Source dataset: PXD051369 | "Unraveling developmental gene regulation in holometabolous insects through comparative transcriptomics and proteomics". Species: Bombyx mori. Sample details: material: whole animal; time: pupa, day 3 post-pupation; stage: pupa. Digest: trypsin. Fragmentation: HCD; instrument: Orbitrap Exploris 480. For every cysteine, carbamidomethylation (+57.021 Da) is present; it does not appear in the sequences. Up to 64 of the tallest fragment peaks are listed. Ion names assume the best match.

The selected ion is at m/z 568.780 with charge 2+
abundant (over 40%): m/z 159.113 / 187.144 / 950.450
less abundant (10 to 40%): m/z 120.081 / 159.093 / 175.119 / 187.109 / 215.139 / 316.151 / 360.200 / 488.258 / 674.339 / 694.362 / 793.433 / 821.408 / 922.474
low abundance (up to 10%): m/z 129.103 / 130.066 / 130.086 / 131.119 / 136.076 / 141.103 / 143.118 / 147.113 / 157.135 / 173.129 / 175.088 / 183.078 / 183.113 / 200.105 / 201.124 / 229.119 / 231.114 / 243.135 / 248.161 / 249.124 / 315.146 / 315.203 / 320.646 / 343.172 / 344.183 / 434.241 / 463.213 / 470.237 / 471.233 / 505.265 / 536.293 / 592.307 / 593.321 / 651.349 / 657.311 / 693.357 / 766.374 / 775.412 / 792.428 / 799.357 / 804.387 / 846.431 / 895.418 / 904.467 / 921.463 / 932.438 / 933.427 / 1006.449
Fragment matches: 120.081: imm(F), 159.093: imm(W), 159.113: a2, 175.119: y1, 187.109: b2, 201.124: int(VE-CO), 229.119: int(VE), 315.146: int(WQ), 316.151: b3, 343.172: y3-NH3, 360.200: y3, 471.233: y4-NH3, 488.258: y4, 657.311: y5-NH3, 674.339: y5, 804.387: y6-NH3, 821.408: y6, 932.438: y7-H2O, 933.427: y7-NH3, 950.450: y7
Sequence: SVEFWQGQR (near certain, 99%)
Chemical formula: C51H73N15O15 | Explained intensity: 54% | Backbone bonds with an ion: 6 of 8 | Observed mass: 1135.545 Da | Order not shown by the fragments: S1-V2, G7-Q8
Probable co-eluting peptide: TLEVTGTWTK (2+), giving 147.113: y1, 215.139: b2, 248.161: y2, 344.183: b3, 434.241: y3, 592.307: y5, 693.357: y6, 792.428: y7, 921.463: y8